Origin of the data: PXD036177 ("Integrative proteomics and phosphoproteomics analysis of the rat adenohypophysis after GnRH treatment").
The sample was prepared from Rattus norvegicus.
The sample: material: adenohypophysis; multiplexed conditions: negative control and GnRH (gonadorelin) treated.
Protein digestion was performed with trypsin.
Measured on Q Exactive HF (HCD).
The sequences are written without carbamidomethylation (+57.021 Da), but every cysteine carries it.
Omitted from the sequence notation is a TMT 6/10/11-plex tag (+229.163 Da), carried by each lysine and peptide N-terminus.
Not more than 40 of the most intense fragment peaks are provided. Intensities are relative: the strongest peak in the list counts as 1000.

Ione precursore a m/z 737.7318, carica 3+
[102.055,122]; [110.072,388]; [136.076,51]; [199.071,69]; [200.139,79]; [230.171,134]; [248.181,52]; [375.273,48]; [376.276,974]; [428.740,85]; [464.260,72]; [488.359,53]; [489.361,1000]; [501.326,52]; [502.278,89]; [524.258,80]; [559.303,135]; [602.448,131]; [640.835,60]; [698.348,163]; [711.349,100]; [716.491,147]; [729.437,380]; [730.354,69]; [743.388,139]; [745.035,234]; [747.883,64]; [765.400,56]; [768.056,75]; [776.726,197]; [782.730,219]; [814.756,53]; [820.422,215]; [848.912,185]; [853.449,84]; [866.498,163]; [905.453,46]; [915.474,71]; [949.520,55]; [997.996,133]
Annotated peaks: 524.258 (y4), 765.400 (y6), 949.520 (y8), 743.388 (b6), 110.072 (Imm-H), 136.076 (Imm-Y), 230.171 (intact tag)
Call: SGSPANLAAYTALLQPHDR
How sure: 60%
Alternative assignments: other, probability 40%
Measured neutral mass: 2210.174 Da